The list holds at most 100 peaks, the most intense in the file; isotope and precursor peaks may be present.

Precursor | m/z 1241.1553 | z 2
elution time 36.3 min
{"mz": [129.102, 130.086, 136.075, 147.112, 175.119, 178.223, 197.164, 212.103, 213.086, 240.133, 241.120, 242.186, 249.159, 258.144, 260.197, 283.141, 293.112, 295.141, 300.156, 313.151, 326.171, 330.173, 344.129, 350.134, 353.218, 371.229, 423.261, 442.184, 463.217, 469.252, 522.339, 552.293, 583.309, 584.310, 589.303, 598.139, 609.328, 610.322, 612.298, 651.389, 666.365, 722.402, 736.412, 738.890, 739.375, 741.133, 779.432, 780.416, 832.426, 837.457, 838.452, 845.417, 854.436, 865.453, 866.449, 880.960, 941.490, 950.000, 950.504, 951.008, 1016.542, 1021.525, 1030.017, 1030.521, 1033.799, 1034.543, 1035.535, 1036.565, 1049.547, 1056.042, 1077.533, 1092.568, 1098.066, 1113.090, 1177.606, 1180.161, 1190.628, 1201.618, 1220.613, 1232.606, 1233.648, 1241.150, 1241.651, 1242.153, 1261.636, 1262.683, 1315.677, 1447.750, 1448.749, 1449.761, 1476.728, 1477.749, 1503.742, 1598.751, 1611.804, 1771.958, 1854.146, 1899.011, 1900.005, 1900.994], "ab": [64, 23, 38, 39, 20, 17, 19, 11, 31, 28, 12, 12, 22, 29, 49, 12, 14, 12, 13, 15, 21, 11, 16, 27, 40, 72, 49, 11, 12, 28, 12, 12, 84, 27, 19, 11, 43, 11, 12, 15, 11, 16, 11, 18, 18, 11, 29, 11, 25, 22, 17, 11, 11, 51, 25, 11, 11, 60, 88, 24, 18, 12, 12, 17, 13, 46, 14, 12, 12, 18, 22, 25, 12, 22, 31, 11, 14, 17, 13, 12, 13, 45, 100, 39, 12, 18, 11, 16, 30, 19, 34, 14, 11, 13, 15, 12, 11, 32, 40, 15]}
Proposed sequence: KELPDPSQRPLGEPSAGLGEYLK (99%)
Modified residues: none | Elemental formula: C110H177N29O36 | Calculated mass: 2480.2911 Da | Bond coverage: 12 of 22 | Precursor neutral mass: 2480.296 Da
Peak labels:
y1-H2O 129.102
y1-NH3 130.086
immonium Y 136.075
y1 147.112
b2-H2O 240.133
b2-NH3 241.120
y2-H2O 242.186
b2 258.144
y2 260.197
int(PSQ-H2O) 295.141
int(LGE) 300.156
int(PSQ) 313.151
int(LPD) 326.171
int(GEY) 350.134
b3-H2O 353.218
b3 371.229
y3 423.261
int(LGEY) 463.217
int(PSQR) 469.252
y4 552.293
b5 583.309
b5 M+1 584.310
y5 609.328
y6 722.402
y7 779.432
y18-NH3^2+ 941.490
y18^2+ 950.000
y18^2+ M+1 950.504
y18^2+ M+2 951.008
y10-H2O 1016.542
b20-NH3^2+ 1021.525
b20^2+ 1030.017
b20^2+ M+1 1030.521
y10 1034.543
y20^2+ 1056.042
y12 1220.613
p^2+ 1241.150
p^2+ M+1 1241.651
p^2+ M+2 1242.153
y13-H2O 1315.677
b13 1447.750
y18 1899.011
y18 M+1 1900.005
y18 M+2 1900.994

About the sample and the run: Sample conditions: run type: standard. Fragmentation method: HCD. The sample consists of synthetic peptides.